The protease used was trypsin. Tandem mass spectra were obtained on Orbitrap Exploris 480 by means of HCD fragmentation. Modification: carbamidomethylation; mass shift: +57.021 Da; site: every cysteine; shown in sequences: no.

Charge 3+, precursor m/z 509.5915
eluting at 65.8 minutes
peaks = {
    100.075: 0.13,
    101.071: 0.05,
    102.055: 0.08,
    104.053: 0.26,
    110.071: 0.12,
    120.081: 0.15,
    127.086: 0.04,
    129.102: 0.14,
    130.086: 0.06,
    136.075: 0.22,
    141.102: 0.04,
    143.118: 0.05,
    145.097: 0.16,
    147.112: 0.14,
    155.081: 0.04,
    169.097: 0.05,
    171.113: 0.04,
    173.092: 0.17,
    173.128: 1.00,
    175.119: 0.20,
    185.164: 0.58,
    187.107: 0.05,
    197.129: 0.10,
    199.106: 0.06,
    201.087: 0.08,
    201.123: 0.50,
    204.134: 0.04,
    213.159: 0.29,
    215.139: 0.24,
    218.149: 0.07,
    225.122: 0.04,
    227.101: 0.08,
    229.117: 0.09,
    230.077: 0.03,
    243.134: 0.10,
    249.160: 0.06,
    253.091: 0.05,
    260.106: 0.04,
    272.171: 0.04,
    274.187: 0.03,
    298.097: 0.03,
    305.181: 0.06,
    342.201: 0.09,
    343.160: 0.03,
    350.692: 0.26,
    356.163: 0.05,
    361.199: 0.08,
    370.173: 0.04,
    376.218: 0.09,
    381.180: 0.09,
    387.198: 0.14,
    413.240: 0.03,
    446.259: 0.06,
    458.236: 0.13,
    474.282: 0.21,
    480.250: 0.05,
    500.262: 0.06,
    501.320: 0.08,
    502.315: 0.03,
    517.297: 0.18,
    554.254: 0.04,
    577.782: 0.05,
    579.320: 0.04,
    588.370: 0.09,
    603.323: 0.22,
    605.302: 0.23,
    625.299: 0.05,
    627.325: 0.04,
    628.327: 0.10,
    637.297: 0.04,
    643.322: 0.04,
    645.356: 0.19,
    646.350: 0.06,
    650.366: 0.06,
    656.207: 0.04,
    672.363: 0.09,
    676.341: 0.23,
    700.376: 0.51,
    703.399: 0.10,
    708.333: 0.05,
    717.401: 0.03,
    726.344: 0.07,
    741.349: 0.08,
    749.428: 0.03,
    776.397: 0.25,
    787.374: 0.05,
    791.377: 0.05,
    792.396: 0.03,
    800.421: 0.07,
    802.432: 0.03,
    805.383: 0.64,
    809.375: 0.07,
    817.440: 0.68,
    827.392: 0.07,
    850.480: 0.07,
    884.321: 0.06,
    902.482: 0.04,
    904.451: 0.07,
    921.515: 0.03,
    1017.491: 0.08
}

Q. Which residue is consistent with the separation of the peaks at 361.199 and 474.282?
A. It works out to 113.083, which fits leucine or isoleucine (L/I) (residue mass 113.084).

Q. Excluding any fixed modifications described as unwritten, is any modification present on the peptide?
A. Modifications to report: none.

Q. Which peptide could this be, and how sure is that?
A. ATSLHDTTPEIWR (confident, 99%)

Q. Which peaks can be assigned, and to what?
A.
- immonium E, 102.055
- immonium H, 110.071
- a2, 145.097
- b2-H2O, 155.081
- b2, 173.092
- y1, 175.119
- y5 2+, 350.692
- y2, 361.199
- y3, 474.282
- y9 2+, 577.782
- y4, 603.323
- b6, 625.299
- y5, 700.376
- b7-H2O, 708.333
- b7, 726.344
- b8-H2O, 809.375
- b8, 827.392
- y7, 902.482
- y8, 1017.491
Further peaks fit a co-eluting peptide: LVEAFAPDR (2+), giving b2 213.159, b3 342.201, y3 387.198, b4 413.240, y4 458.236, y5 605.302, y6 676.341, y7 805.383, y8 904.451